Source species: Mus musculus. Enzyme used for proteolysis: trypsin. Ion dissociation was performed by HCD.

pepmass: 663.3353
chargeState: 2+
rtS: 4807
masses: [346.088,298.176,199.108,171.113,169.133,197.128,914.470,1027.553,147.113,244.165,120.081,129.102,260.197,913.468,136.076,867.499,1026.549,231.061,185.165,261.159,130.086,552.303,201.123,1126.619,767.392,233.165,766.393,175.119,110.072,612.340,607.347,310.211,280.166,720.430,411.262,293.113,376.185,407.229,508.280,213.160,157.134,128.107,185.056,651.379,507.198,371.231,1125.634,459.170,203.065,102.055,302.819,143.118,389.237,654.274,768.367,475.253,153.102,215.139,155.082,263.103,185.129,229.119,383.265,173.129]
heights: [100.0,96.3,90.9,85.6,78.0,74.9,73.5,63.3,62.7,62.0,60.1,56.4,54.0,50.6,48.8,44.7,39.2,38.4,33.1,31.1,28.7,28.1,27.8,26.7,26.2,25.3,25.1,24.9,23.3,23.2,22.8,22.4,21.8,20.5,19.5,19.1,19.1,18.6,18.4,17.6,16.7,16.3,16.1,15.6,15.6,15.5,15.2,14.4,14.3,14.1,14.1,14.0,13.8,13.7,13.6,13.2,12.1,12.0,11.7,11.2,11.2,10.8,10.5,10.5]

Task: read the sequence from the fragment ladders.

Precursor m/z 663.3353 at 2+ works out to 1324.656 Da neutral mass.

y series, reading in from the C-terminus, initial value water plus a proton (19.018):
y1 147.113: +128.095 = K
y2 244.165: +97.052 = P
y3 407.229: +163.064 = Y
y4 508.280: +101.051 = T
y5 607.347: +99.067 = V
y6 720.430: +113.083 = L/I
y7 867.499: +147.069 = F
MH+ exceeds the last y ion by 458.16, corresponding to a gap (residues unknown)

b ladder (N-terminus first), start = proton (1.007):
b2 231.061: +230.054 = perhaps D + D
b3 346.088: +115.027 = D
b4 459.170: +113.082 = L/I

Putting the steps together: [230.054]DLFLVTYPK. This is not a full sequence. Leu and Ile weigh the same, so both are written L.

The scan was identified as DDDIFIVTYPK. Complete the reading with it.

230.054 = DD (calculated 230.054)
Peptide mass: 1324.655 Da (calculated).

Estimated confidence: high
Explained peaks:
120.081,immonium F
129.102,y1-H2O
130.086,y1-NH3
136.076,immonium Y
147.113,y1
203.065,a2
231.061,b2
244.165,y2
346.088,b3
376.185,internal-DIF
407.229,y3
459.170,b4
508.280,y4
607.347,y5
720.430,y6
867.499,y7
Probably co-isolated: TPVLFDVYEIK (2+, m/z 662.36): b2 199.108, y2 260.197, b3 298.176, y3 389.237, b4 411.262, y4 552.303, y6 766.393, y7 913.468, y8 1026.549